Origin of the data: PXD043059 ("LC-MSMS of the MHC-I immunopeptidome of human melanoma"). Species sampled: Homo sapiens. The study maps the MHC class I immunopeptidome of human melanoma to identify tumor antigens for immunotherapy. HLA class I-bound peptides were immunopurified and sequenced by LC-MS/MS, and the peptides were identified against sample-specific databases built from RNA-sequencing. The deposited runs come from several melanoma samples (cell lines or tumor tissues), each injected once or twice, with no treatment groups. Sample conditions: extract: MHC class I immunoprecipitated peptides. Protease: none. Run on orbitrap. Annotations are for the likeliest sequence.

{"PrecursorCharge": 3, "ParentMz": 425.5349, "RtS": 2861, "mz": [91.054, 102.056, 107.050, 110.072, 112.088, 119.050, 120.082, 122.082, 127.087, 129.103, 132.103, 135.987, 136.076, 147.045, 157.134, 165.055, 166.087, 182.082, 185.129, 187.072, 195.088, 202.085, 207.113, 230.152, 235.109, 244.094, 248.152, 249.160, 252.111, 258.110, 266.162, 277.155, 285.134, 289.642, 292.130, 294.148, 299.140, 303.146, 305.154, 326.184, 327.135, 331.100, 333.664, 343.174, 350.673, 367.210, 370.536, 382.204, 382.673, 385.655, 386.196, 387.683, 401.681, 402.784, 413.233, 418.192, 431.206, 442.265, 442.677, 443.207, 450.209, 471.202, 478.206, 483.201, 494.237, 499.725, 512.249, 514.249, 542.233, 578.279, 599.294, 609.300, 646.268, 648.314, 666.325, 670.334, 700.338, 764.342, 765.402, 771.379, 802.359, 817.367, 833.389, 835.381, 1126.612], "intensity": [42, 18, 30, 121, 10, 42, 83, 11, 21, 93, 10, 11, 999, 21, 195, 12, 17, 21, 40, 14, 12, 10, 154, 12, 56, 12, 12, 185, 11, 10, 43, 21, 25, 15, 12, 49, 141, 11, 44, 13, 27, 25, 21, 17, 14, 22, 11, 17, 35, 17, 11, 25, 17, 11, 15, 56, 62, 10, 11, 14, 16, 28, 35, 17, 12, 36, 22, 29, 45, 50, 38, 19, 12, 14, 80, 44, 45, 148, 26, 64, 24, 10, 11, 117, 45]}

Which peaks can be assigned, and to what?
102.056 -> imm(E), 110.072 -> imm(H), 120.082 -> imm(F), 136.076 -> imm(Y), 187.072 -> internal GE, 207.113 -> internal YA-CO, 230.152 -> y2-CH4SO, 235.109 -> internal YA, 249.160 -> a2, 258.110 -> internal AGE, 266.162 -> internal HK, 277.155 -> b2, 285.134 -> internal FH, 289.642 -> y4++, 292.130 -> internal YAG, 294.148 -> y2, 299.140 -> internal YY-CO, 327.135 -> internal YY, 350.673 -> y6-CH4SO++, 367.210 -> y3-CH4SO, 382.673 -> y6++, 386.196 -> y7-CH4SO++, 413.233 -> internal FHK, 418.192 -> y7++, 431.206 -> y3, 471.202 -> internal GEFH, 499.725 -> y8++, 578.279 -> y4, 764.342 -> y6, 771.379 -> y7-CH4SO, 817.367 -> y7-H2O, 835.381 -> y7

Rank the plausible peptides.
* LYYAGEFHKM[Oxidation] 0.99

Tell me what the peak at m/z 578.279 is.
The ion observed at m/z 578.279 is y4. It represents the last 4 residues (FHKM), charge 1+.

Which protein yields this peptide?
1-phosphatidylinositol 3-phosphate 5-kinase (PIKFYVE, Q9Y2I7), residues 1824 to 1833.

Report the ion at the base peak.
m/z 136.076 is imm(Y): the immonium ion of tyrosine.